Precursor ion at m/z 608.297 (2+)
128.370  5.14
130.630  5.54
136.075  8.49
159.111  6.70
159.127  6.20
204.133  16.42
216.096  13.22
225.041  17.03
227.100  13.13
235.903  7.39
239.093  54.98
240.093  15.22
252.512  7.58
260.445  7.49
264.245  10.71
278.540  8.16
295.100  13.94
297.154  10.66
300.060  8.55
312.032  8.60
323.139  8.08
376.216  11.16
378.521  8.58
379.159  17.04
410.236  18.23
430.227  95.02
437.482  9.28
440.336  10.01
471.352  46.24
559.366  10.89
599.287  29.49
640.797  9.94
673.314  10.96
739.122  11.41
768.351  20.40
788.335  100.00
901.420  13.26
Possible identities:
* QSVIDQDPEGK (prob. 99%)
Backbone bonds with an ion: 6 of 10 | Measured neutral mass: 1214.579 Da | Order taken from the database: Q1-S2, Q6-D7, P8-E9, G10-K11
Peaks accounted for:
y2	204.13
b2	216.10
internal PE	227.10
b3-H2O	297.15
b4-H2O	410.24
y4	430.23
parent-H2O^2	599.29
y6	673.31
b7-H2O	768.35
y7	788.34
y8	901.42

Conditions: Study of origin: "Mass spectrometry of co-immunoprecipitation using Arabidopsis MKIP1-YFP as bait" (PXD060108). Organism of origin: Arabidopsis thaliana. Sample details: strain: Col-0; extract: anti-YFP co-immunoprecipitate. Protein digestion was performed with trypsin. Instrument: Q Exactive. Fragment m/z values are singly charged equivalents where a charge could be assigned, and as recorded otherwise.